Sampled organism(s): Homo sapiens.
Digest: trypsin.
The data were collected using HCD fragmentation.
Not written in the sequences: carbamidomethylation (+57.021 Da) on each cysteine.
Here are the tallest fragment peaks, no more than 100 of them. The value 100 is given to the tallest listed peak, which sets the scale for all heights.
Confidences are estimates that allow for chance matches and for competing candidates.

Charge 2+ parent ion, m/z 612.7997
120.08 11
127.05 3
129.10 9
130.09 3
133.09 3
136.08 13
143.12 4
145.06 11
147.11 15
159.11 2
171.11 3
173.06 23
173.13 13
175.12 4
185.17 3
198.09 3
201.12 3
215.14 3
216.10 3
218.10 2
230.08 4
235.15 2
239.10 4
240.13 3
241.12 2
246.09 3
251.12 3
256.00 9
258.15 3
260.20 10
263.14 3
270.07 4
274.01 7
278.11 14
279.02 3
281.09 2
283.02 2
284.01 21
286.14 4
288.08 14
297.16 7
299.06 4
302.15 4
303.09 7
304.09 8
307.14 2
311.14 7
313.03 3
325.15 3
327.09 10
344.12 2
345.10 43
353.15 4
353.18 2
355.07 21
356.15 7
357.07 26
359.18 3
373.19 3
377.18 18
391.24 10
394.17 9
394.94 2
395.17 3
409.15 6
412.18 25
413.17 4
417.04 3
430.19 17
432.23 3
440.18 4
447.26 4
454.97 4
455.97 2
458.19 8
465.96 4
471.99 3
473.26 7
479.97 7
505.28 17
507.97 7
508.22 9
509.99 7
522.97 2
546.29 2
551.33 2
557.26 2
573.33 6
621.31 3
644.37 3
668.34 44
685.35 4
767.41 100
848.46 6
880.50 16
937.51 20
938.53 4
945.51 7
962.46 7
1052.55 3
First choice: DGN(+0.98)GIVYNMLK (99%)
Modified residues: deamidation on N3 | Calculated monoisotopic mass: 1223.5856 Da | Mass error: -0.6 ppm | Share of listed intensity explained: 56% | Bonds covered: 9 of 10 | Protein match: Alpha-N-acetylgalactosaminide alpha-2,6-sialyltransferase 3 (ST6GALNAC3, Q8NDV1) | Position in protein: 164-174 | Observed mass: 1223.585 Da | Order not fixed by the main ion series: D1-G2
Interpreted peaks:
y1-H2O	129.10
y1-NH3	130.09
imm. Y	136.08
internal GI-CO	143.12
a2	145.06
y1	147.11
internal GI	171.11
b2	173.06
internal GN(+0.98)G	230.08
y2	260.20
b3-H2O	270.07
internal YN	278.11
internal N(+0.98)GI	286.14
b3	288.08
b4-H2O	327.09
b4	345.10
internal NML	359.18
internal VYN	377.18
y3	391.24
internal YNM	409.15
a5	430.19
b5-H2O	440.18
b5	458.19
y4	505.28
internal VYNM	508.22
b6	557.26
y5	668.34
y6	767.41
y7	880.50
y8	937.51
y9	1052.55